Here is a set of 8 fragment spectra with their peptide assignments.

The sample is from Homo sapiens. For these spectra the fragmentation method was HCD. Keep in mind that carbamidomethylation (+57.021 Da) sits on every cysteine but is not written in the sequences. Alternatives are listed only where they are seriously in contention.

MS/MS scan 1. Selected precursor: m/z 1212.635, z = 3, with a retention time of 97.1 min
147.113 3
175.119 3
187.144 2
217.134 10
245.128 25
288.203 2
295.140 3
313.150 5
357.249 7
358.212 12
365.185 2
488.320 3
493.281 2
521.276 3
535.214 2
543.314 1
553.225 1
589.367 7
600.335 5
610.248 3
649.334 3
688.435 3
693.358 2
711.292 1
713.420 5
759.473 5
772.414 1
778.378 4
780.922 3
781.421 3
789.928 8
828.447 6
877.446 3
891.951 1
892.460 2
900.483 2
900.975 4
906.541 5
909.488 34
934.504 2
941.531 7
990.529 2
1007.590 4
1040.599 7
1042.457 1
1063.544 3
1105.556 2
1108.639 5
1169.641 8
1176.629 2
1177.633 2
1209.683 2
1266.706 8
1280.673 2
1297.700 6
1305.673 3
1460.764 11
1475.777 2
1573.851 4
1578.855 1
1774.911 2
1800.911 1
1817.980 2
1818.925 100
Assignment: (ac)-QELPREKYLTWASRQEPSQGTTTFAVTSILR [0.90]
Measured neutral mass: 3634.883 Da | Residues whose order the peaks leave open: Q1-R14, Q15-E16, P17-Q19, S28-I29
Ion assignments: 175.119 is y1; 288.203 is y2; 488.320 is y4; 589.367 is y5; 688.435 is y6; 759.473 is y7; 906.541 is y8; 1007.590 is y9; 1108.639 is y10; 1209.683 is y11; 1266.706 is y12; 1578.855 is y15; 789.928 is y15 2+; 900.975 is b14 2+; 780.922 is y15-H2O 2+; 781.421 is y15-NH3 2+; 1818.925 is y17-NH3; 649.334 is b5-NH3; 778.378 is b6-NH3; 892.460 is b14-NH3 2+; 295.140 is internal-PSQ-H2O; 313.150 is internal-PSQ

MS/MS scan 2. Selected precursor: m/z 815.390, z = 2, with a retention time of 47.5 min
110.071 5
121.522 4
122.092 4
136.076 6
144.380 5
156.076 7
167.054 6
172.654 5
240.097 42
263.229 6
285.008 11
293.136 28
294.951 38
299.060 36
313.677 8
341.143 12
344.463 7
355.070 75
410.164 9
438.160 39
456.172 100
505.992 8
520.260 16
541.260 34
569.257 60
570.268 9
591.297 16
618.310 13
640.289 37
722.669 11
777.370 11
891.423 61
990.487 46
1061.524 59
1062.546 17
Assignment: (pyro)-QQTDIAVNWAGGLHH [0.99]
Measured neutral mass: 1628.765 Da | Residues whose order the peaks leave open: Q1-Q2, G11-L13
Ion assignments: 156.076 is y1; 293.136 is y2; 520.260 is y5; 591.297 is y6; 777.370 is y7; 891.423 is y8; 990.487 is y9; 1061.524 is y10; 240.097 is b2; 341.143 is b3; 456.172 is b4; 569.257 is b5; 640.289 is b6; 438.160 is b4-H2O; 541.260 is a5; 110.071 is Imm-H

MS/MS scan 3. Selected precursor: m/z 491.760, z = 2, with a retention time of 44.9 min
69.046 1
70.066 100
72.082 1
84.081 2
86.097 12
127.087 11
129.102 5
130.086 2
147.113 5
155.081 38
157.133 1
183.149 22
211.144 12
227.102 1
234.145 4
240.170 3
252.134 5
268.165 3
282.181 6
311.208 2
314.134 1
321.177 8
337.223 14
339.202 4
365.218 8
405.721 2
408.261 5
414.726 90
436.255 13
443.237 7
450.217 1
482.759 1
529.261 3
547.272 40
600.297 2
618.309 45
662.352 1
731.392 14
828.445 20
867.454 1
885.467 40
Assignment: PGPIAPESSK [0.90]
Measured neutral mass: 981.505 Da | Residues whose order the peaks leave open: none
Ion assignments: 147.113 is y1; 234.145 is y2; 321.177 is y3; 450.217 is y4; 547.272 is y5; 618.309 is y6; 731.392 is y7; 828.445 is y8; 414.726 is y8 2+; 885.467 is y9; 443.237 is y9 2+; 155.081 is b2; 252.134 is b3; 365.218 is b4; 436.255 is b5; 662.352 is b7; 129.102 is y1-H2O; 130.086 is y1-NH3; 529.261 is y5-H2O; 600.297 is y6-H2O; 405.721 is y8-H2O 2+; 867.454 is y9-H2O; 127.087 is a2; 337.223 is a4; 408.261 is a5; 482.759 is p-H2O 2+; 183.149 is internal-PI-CO; 211.144 is internal-PI; 227.102 is internal-PE; 268.165 is internal-GPI; 282.181 is internal-PIA; 314.134 is internal-PES; 339.202 is internal-GPIA; 70.066 is Imm-P; 84.081 is Imm-K-NH3; 86.097 is Imm-L/I

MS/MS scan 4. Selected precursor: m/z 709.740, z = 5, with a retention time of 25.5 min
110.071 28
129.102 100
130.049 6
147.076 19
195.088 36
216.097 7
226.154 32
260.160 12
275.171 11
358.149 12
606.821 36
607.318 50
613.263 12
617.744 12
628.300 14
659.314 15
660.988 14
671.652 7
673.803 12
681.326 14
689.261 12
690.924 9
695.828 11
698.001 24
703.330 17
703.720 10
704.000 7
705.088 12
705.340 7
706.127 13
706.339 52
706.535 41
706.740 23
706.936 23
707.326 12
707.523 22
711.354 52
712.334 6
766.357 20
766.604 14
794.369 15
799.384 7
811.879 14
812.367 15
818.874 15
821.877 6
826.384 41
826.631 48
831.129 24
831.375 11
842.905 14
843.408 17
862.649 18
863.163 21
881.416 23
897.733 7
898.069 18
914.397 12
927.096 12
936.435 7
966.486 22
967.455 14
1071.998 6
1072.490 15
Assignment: PKQEPWHGENAKGESGQSTNREQDLLSHEQK [0.90]
Measured neutral mass: 3543.664 Da | Residues whose order the peaks leave open: P1-K2, Q3-W6, G8-K12, G13-Q17, T19-D24, S27-E29, Q30-K31
Ion assignments: 275.171 is y2; 628.300 is y5; 799.384 is y13 2+; 842.905 is y14 2+; 1071.998 is y19 2+; 881.416 is y24 3+; 927.096 is y25 3+; 226.154 is b2; 897.733 is b24 3+; 129.102 is y1-H2O; 1072.490 is b9-NH3; 706.127 is p-H2O 5+; 706.339 is p-NH3 5+; 110.071 is Imm-H; 706.535 is p-NH3 5+ isotope; 706.740 is p-NH3 5+ 2nd isotope; 706.936 is p-NH3 5+ 3rd isotope; 843.408 is y14 2+ isotope; 898.069 is b24 3+ isotope

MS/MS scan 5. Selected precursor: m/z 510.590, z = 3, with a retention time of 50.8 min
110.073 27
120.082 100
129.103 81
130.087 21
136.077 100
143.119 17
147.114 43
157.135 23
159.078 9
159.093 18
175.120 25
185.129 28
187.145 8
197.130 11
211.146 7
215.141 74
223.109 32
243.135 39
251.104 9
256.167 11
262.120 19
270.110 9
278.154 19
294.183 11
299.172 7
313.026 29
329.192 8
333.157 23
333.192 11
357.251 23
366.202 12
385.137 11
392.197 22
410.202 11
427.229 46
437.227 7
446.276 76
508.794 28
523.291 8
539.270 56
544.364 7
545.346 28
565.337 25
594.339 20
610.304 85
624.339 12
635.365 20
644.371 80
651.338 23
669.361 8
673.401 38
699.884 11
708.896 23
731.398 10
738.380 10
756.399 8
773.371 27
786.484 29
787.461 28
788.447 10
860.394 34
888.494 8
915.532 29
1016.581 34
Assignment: (carb)-AKNALESYAFNMK [0.99]
Measured neutral mass: 1528.748 Da | Residues whose order the peaks leave open: A1-E6
Ion assignments: 147.114 is y1; 278.154 is y2; 392.197 is y3; 539.270 is y4; 610.304 is y5; 773.371 is y6; 860.394 is y7; 129.103 is y1-H2O; 130.087 is y1-NH3; 329.192 is a3; 299.172 is internal-NAL; 333.157 is internal-AFN; 120.082 is Imm-F; 136.077 is Imm-Y

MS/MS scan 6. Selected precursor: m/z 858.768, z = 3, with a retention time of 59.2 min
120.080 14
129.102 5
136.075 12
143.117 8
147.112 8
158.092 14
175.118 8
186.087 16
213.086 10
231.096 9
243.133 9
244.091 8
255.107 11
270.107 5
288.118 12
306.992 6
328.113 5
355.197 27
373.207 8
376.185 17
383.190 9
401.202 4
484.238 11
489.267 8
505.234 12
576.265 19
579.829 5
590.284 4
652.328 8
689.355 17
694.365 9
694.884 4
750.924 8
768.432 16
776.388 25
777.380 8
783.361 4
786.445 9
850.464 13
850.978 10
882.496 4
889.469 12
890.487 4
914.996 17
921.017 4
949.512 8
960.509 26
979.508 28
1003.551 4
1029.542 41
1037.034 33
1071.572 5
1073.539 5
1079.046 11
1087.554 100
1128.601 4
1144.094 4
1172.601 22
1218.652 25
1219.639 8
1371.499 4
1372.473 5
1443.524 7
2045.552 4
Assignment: ETGITDEEQAISRVLEASIAENKA [0.90]
Measured neutral mass: 2573.282 Da | Residues whose order the peaks leave open: E1-T2, I11-A24
Ion assignments: 750.924 is y14 2+; 786.445 is y15 2+; 850.464 is y16 2+; 914.996 is y17 2+; 979.508 is y18 2+; 1037.034 is y19 2+; 1087.554 is y20 2+; 1144.094 is y21 2+; 1172.601 is y22 2+; 231.096 is b2; 288.118 is b3; 401.202 is b4; 1079.046 is y20-NH3 2+; 213.086 is b2-H2O; 270.107 is b3-H2O; 383.190 is b4-H2O; 484.238 is b5-H2O; 373.207 is a4

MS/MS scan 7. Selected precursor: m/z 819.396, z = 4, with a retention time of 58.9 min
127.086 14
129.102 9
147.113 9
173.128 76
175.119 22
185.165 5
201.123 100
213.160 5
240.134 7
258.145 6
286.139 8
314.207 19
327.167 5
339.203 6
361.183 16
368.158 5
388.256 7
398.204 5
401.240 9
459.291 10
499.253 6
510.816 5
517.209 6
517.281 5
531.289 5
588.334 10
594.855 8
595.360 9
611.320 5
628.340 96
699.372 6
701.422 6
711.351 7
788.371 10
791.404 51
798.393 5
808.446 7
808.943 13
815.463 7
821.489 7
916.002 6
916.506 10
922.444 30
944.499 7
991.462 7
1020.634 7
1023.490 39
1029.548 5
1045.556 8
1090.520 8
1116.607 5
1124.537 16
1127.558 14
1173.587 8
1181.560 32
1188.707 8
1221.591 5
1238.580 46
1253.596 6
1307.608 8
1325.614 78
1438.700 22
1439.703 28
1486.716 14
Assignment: KCDIDIRKDLYANNVMSGGTTMYPGIADR [0.90]
Measured neutral mass: 3273.555 Da | Residues whose order the peaks leave open: K1-K8, D9-M16, G25-I26, A27-D28
Ion assignments: 175.119 is y1; 361.183 is y3; 531.289 is y5; 628.340 is y6; 791.404 is y7; 922.444 is y8; 1023.490 is y9; 1124.537 is y10; 1181.560 is y11; 1238.580 is y12; 1325.614 is y13; 1029.548 is b8; 611.320 is y6-NH3; 1307.608 is y13-H2O; 1127.558 is b9-NH3; 339.203 is internal-PGIA

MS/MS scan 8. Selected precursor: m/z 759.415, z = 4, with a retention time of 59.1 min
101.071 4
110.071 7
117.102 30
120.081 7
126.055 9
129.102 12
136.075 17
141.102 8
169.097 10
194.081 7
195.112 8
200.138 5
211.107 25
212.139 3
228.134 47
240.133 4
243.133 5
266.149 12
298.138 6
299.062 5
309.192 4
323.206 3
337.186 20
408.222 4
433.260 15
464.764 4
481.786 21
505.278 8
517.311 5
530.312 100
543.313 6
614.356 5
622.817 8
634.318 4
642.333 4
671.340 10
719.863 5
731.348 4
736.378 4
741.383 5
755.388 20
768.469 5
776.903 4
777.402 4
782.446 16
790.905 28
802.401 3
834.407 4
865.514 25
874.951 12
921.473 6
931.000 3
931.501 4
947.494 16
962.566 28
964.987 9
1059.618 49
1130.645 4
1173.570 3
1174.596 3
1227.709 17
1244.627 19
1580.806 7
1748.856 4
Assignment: VQPGENSVLHLPEAPPAAPAPPPPKPGKEL [0.90]
Measured neutral mass: 3033.631 Da | Residues whose order the peaks leave open: V1-Q2, P3-A14, P15-A18, P23-K25, P26-L30
Ion assignments: 543.313 is y5; 865.514 is y8; 433.260 is y8 2+; 962.566 is y9; 481.786 is y9 2+; 1059.618 is y10; 530.312 is y10 2+; 1130.645 is y11; 1227.709 is y12; 614.356 is y12 2+; 782.446 is y16 2+; 228.134 is b2; 736.378 is b14 2+; 243.133 is y2-H2O; 211.107 is b2-NH3; 200.138 is a2; 141.102 is internal-AP-CO; 169.097 is internal-AP; 195.112 is internal-PP; 240.133 is internal-PAA; 266.149 is internal-APP; 298.138 is internal-PEA; 323.206 is internal-PPK; 337.186 is internal-APPA; 408.222 is internal-PAAPA; 505.278 is internal-PPAAPA; 517.311 is internal-PPPPK; 101.071 is Imm-Q; 110.071 is Imm-H